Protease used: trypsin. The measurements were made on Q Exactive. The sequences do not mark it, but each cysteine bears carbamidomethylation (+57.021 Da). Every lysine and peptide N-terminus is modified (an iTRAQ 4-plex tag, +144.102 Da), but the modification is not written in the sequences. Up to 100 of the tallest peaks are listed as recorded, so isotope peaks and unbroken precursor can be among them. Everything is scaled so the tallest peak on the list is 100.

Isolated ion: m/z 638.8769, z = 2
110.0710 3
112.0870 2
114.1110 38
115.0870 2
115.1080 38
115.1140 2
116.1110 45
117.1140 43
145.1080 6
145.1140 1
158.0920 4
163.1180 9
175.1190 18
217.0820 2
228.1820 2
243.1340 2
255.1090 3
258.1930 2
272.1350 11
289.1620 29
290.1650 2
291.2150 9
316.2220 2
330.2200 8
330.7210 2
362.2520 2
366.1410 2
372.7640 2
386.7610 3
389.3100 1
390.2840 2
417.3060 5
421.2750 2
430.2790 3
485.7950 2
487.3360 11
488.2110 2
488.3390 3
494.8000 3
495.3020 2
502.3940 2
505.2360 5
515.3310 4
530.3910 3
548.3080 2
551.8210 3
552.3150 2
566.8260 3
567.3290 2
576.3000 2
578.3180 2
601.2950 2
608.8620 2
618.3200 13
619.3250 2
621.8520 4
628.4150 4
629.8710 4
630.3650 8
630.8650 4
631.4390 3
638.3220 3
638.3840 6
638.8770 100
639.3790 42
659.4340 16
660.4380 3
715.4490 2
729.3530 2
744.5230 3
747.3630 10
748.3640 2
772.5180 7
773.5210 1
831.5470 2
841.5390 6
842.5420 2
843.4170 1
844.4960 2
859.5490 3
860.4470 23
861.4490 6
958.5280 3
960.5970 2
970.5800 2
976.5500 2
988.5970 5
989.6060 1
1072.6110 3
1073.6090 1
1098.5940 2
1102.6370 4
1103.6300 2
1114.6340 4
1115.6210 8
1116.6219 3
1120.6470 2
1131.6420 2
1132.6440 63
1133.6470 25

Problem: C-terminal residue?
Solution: R, that is, arginine.

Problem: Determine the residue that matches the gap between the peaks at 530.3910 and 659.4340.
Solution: A residue mass of 129.0426, that of glutamate (E), matches the observed gap of 129.0430.

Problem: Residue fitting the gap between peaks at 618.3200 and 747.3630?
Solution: The spacing of 129.0430 matches glutamate (E), whose residue mass is 129.0426.

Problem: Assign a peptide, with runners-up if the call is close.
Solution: {"KLELSENR": 0.99}

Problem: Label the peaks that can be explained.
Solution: 112.09 immonium R-NH3, 114.11 reporter ion, 115.11 reporter ion, 115.11 reporter ion, 116.11 reporter ion, 117.11 reporter ion, 145.11 cleaved tag, 158.09 y1-NH3, 175.12 y1, 217.08 internal-SE, 243.13 internal-LE, 272.14 y2-NH3, 289.16 y2, 290.17 y2+i, 386.76 b4^2, 389.31 a1, 417.31 b1, 421.28 b5-H2O^2, 430.28 b5^2, 485.80 b6-H2O^2, 488.21 y4-NH3, 494.80 b6^2, 495.30 b6^2+i, 502.39 a2, 505.24 y4, 530.39 b2, 551.82 b7^2, 601.30 y5-NH3, 618.32 y5, 619.33 y5+i, 629.87 parent-H2O^2, 630.37 parent-NH3^2, 630.87 parent-NH3^2+i, 631.44 a3, 638.88 parent^2, 639.38 parent^2+i, 659.43 b3, 660.44 b3+i, 729.35 y6-H2O, 744.52 a4, 747.36 y6, 748.36 y6+i, 772.52 b4, 773.52 b4+i, 841.54 b5-H2O, 842.54 b5-H2O+i, 843.42 y7-NH3, 859.55 b5, 860.45 y7, 861.45 y7+i, 960.60 a6, 970.58 b6-H2O, 988.60 b6, 989.61 b6+i, 1102.64 b7

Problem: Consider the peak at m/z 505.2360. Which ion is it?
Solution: The m/z 505.2360 peak is y4, meaning the last 4 residues (SENR), charge 1+.

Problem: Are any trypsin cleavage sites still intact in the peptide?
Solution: Missed sites: 1, after K1.

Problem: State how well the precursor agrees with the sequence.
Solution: The error is +0.2 ppm, given a calculated m/z of 638.8768.

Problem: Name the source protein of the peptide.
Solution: Acidic leucine-rich nuclear phosphoprotein 32 family member A (Anp32a, O35381), residues 68 to 75; number of other genes with the same peptide: 2.